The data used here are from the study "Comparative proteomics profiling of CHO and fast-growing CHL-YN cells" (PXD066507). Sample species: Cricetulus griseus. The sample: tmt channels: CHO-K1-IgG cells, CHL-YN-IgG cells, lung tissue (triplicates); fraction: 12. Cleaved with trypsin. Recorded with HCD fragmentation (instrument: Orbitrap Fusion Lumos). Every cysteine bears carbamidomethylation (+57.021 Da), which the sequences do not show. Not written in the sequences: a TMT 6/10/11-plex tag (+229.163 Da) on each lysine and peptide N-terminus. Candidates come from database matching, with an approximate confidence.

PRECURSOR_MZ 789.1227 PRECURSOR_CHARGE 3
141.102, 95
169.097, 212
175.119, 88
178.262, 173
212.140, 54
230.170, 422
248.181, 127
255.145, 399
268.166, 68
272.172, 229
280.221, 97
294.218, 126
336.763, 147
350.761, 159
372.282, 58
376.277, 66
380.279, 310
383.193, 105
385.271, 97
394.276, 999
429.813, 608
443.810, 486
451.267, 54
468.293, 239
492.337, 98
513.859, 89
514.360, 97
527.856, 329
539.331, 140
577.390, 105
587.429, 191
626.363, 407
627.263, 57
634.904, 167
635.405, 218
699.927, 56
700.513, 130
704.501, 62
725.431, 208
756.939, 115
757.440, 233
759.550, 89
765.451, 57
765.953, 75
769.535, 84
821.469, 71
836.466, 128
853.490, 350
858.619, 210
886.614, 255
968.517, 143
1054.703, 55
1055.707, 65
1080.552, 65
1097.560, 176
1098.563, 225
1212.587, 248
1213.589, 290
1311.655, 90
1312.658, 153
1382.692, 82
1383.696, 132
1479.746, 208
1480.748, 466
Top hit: KLSVPAVDEDQVSAPVPR
ID confidence: firm
Other contenders: none
Chemical formula: C99[13C]8H179N25[15N]2O32
Mass error: +1.9 ppm
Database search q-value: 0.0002
Species: Cricetulus griseus
Neutral mass: 2364.346 Da
Peak labels:
141.102, 95 (int PA-CO)
169.097, 212 (int PA)
175.119, 88 (y1)
178.262, 173 (?)
212.140, 54 (?)
230.170, 422 (tag ion)
248.181, 127 (?)
255.145, 399 (y2-NH3)
268.166, 68 (int VPA)
272.172, 229 (y2)
280.221, 97 (?)
294.218, 126 (b1^2)
336.763, 147 (?)
350.761, 159 (b2^2)
372.282, 58 (?)
376.277, 66 (?)
380.279, 310 (?)
383.193, 105 (int PAVD)
385.271, 97 (b3-H2O^2)
394.276, 999 (b3^2)
429.813, 608 (?)
443.810, 486 (b4^2)
451.267, 54 (y4-NH3)
468.293, 239 (y4)
492.337, 98 (b5^2)
513.859, 89 (?)
514.360, 97 (?)
527.856, 329 (b6^2)
539.331, 140 (y5)
577.390, 105 (b7^2)
587.429, 191 (b1)
626.363, 407 (y6)
627.263, 57 (int PAVDED)
634.904, 167 (b8^2)
635.405, 218 (b8^2 13C)
699.927, 56 (?)
700.513, 130 (b2)
704.501, 62 (?)
725.431, 208 (y7)
756.939, 115 (b10^2)
757.440, 233 (?)
759.550, 89 (a3)
765.451, 57 (?)
765.953, 75 (?)
769.535, 84 (b3-H2O)
821.469, 71 (?)
836.466, 128 (y8-NH3)
853.490, 350 (y8)
858.619, 210 (a4)
886.614, 255 (b4)
968.517, 143 (y9)
1054.703, 55 (b6)
1055.707, 65 (b6 13C)
1080.552, 65 (?)
1097.560, 176 (y10)
1098.563, 225 (y10 13C)
1212.587, 248 (y11)
1213.589, 290 (y11 13C)
1311.655, 90 (y12)
1312.658, 153 (?)
1382.692, 82 (y13)
1383.696, 132 (y13 13C)
1479.746, 208 (y14)
1480.748, 466 (?)